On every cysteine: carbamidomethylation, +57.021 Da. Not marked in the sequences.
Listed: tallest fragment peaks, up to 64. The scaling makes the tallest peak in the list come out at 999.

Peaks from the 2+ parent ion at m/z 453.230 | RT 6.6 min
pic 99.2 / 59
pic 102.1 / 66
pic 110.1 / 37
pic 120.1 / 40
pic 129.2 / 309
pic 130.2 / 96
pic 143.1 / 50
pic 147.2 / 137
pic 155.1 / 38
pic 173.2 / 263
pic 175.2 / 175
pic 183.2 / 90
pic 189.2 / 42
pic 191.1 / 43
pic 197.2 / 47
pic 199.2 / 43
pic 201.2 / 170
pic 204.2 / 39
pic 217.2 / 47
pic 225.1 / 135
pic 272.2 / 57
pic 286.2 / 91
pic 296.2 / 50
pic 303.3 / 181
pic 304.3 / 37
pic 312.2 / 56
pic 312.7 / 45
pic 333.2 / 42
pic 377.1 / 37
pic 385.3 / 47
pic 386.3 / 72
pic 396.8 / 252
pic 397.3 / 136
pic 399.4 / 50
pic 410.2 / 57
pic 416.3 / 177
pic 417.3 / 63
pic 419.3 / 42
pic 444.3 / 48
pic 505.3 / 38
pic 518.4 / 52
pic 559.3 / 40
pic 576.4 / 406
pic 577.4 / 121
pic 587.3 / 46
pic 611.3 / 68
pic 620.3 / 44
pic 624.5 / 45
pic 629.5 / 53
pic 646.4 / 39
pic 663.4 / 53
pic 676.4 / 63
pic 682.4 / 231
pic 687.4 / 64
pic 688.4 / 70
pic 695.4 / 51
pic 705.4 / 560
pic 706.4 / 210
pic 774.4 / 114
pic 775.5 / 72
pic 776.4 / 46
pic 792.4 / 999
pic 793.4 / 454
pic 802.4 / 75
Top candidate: LSECIQR 99%
Chemical formula: C36H64N12O13S
Theoretical neutral mass: 904.4437 Da
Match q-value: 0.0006
Precursor neutral mass: 904.445 Da
Ion assignments:
  173.2 a2+
  175.2 y1+
  183.2 b2-H2O+
  201.2 b2+
  286.2 y2-NH3+
  303.3 y2+
  312.2 b3-H2O+
  396.8 y6++
  399.4 y3-NH3+
  416.3 y3+
  417.3 y3+ isotope
  559.3 y4-NH3+
  576.4 y4+
  577.4 y4+ isotope
  687.4 y5-H2O+
  688.4 y5-NH3+
  705.4 y5+
  706.4 y5+ isotope
  774.4 y6-H2O+
  792.4 y6+
  793.4 y6+ isotope

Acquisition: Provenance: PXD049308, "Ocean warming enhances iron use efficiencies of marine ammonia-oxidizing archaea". Biological source: Nitrosopumilus maritimus SCM1. The sample: strain: SCM1; material: whole cells; medium: trace metal clean medium with 1 mM ammonia. Protease: trypsin. Acquired on Orbitrap Fusion. Fragments were measured at unit resolution, so match them within 0.5 m/z.